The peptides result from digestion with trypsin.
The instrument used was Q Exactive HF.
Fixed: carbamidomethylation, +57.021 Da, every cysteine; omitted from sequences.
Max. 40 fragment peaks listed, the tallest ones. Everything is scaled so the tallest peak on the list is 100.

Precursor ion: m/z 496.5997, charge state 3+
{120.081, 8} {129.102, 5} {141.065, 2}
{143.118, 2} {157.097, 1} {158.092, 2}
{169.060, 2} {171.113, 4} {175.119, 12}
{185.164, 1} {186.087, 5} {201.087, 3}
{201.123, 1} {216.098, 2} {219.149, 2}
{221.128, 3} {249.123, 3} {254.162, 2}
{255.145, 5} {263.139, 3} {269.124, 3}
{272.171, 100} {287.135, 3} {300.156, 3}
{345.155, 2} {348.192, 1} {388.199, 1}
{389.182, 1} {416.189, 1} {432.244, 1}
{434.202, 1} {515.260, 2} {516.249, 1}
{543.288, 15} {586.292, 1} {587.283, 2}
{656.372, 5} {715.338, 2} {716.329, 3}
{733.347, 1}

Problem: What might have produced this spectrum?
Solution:
* ANTFVAEVLGVDPR - 99%

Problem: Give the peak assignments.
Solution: 120.081 F immonium, 129.102 int GV-CO, 143.118 int VA-CO, 157.097 int GV, 158.092 a2, 169.060 b2-NH3, 171.113 int VA, 175.119 y1, 186.087 b2, 201.087 int AE, 216.098 int NT, 221.128 int TF-CO, 249.123 int TF, 254.162 y2-H2O, 255.145 y2-NH3, 263.139 y5-H2O++, 269.124 b3-H2O, 272.171 y2, 287.135 b3, 300.156 int VAE, 348.192 int TFV, 416.189 b4-H2O, 434.202 b4, 515.260 b5-H2O, 516.249 b5-NH3, 543.288 y5, 586.292 b6-H2O, 587.283 b6-NH3, 656.372 y6, 715.338 b7-H2O, 716.329 b7-NH3, 733.347 b7

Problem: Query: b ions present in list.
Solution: b2, b3, b4 and b7.

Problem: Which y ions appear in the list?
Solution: y1, y2, y5 and y6.

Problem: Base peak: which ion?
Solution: What appears at m/z 272.171 is y2, namely the last 2 residues (PR), charge 1+.

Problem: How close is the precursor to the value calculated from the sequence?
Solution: Calculated m/z 496.5999 implies an error of -0.5 ppm.